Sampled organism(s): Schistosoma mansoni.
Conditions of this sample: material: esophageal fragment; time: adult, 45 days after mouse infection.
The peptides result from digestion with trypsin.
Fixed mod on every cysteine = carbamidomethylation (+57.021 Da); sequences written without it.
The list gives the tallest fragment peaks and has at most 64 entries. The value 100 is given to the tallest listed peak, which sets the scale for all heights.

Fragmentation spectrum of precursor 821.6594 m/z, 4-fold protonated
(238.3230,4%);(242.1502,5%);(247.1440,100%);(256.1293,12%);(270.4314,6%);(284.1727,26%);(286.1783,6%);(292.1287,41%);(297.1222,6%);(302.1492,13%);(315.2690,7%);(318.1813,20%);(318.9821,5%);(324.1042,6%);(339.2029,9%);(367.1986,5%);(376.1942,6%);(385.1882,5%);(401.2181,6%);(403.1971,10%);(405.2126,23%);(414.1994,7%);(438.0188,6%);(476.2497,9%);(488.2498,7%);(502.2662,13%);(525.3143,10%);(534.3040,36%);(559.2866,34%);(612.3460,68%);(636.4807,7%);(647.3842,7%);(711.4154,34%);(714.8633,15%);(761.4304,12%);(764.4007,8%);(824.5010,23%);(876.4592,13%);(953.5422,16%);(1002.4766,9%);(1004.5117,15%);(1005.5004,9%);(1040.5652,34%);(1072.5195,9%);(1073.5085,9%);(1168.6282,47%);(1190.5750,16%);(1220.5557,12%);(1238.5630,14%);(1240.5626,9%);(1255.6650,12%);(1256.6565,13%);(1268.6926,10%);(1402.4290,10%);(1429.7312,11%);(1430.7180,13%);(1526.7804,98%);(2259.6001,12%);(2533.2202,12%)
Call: VFATTPPNSTHESISSTPSSSGASELVSLQHK
ID confidence: 90%
Molecular formula: C140H223N39O52
Monoisotopic mass: 3282.6004 Da
Precursor mass error: +2.5 ppm
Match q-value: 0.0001
Precursor neutral mass: 3282.608 Da
Ions assigned:
242.1502 → int(LQ)
247.1440 → b2
284.1727 → y2
318.1813 → b3
401.2181 → b4-18
502.2662 → b5-18
525.3143 → y4
612.3460 → y5
711.4154 → y6
824.5010 → y7
953.5422 → y8
1040.5652 → y9
1168.6282 → y11
1255.6650 → y12
1429.7312 → y14
1526.7804 → y15